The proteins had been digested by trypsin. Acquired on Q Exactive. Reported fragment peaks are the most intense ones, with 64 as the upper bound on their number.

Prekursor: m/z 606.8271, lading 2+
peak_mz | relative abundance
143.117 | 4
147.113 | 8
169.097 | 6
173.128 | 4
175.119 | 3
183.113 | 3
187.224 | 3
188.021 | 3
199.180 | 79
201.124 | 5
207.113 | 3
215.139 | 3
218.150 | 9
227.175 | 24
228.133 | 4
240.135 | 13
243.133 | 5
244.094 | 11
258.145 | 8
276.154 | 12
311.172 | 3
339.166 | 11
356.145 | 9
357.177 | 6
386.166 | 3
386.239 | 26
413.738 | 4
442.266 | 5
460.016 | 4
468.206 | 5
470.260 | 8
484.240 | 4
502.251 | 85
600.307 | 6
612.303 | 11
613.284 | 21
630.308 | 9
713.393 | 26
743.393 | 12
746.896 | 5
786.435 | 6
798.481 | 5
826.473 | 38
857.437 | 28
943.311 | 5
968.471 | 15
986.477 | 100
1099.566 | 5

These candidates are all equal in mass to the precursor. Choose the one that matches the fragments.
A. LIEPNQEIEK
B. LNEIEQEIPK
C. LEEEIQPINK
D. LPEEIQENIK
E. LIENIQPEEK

E. Match counts for b and y ions: 6 for A, 6 for B, 3 for C, 2 for D and 10 for E.

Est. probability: 99%
Assignments: 147.113: y1, 276.154: y2, 502.251: y4, 630.308: y5, 743.393: y6, 857.437: y7, 986.477: y8, 1099.566: y9, 227.175: b2, 470.260: b4, 258.145: y2-H2O, 484.240: y4-H2O, 612.303: y5-H2O, 613.284: y5-NH3, 968.471: y8-H2O, 199.180: a2, 442.266: a4, 215.139: IE-CO internal, 228.133: NI internal, 243.133: IE internal, 244.094: EN internal, 339.166: IEN-H2O internal, 356.145: PEE internal, 357.177: IEN internal